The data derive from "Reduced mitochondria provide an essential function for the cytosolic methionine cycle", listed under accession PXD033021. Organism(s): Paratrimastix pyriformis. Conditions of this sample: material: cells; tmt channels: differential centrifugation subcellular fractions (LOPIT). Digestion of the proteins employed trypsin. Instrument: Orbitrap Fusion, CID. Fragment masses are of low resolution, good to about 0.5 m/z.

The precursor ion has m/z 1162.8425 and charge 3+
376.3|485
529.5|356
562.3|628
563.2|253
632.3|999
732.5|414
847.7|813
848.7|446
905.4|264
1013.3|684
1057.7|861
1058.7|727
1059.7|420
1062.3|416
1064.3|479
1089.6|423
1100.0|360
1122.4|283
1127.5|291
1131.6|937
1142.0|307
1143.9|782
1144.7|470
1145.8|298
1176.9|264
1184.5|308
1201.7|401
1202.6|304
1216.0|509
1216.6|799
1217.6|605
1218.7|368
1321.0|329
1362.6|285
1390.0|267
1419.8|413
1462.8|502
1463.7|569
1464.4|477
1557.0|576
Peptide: [Acetyl]-M[Oxidation]DFPHVDTSLC[Carbamidomethyl]TGC[Carbamidomethyl]GTC[Carbamidomethyl]ASNC[Carbamidomethyl]PIDGLWK[TMT6plex], probability 90%
Molecular formula: C143[13C]4H225N38[15N]O49S5; Share of listed intensity explained: 43%; Bonds covered: 8 of 27; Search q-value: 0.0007; Measured neutral mass: 3485.506 Da
Fragment matches: 1057.7: y7 | 847.7: y5 | 1143.9: y18^2 | 1058.7: y7 13C | 1013.3: y16^2 | 562.3: y2 | 1462.8: b12 or b26^2 | 376.3: y1 | 848.7: y5 13C | 732.5: y4 | 1201.7: b10 | 1100.0: y27^3 | 529.5: y7^2 | 1321.0: b23^2 | 1202.6: b10 13C | 563.2: y2 13C